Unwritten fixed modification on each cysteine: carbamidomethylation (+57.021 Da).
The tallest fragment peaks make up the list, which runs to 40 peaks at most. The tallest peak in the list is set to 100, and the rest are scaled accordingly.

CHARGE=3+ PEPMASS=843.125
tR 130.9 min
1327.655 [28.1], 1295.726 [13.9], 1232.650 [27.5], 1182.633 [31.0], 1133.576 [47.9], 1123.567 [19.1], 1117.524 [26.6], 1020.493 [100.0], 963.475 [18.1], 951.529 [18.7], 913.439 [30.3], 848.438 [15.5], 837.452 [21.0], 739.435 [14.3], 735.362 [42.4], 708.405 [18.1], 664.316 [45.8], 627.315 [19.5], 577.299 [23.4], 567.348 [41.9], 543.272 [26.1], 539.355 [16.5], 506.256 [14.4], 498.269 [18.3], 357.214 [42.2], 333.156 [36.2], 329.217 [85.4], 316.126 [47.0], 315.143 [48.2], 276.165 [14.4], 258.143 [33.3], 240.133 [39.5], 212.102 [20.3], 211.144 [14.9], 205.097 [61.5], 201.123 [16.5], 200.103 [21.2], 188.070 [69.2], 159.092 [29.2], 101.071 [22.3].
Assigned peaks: y2 = 276.165 | y4 = 506.256 | y5 = 577.299 | y6 = 664.316 | y7 = 735.362 | y8 = 848.438 | y9 = 963.475 | y10 = 1020.493 | y11 = 1133.576 | y12 = 1232.650 | b6 = 543.272 | b13 = 1182.633 | b14 = 1295.726 | b3-H2O = 212.102 | prec-NH3³⁺ = 837.452
Proposed sequence: ASALAEISPTALGIVIGDLASATETR
ID confidence: probable, 90%
PTMs: none
Bonds covered: 12 of 25
Protein: Ketoreductase (RL1104, Q1MKA5)
Precursor neutral mass: 2526.353 Da
Residues whose order the peaks leave open: A1-E6, I7-G13, T23-E24, T25-R26

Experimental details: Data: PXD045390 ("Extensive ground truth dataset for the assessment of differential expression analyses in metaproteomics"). Proteins were proteolysed with trypsin. Instrument used: Orbitrap Exploris 480. Fragmentation used: HCD.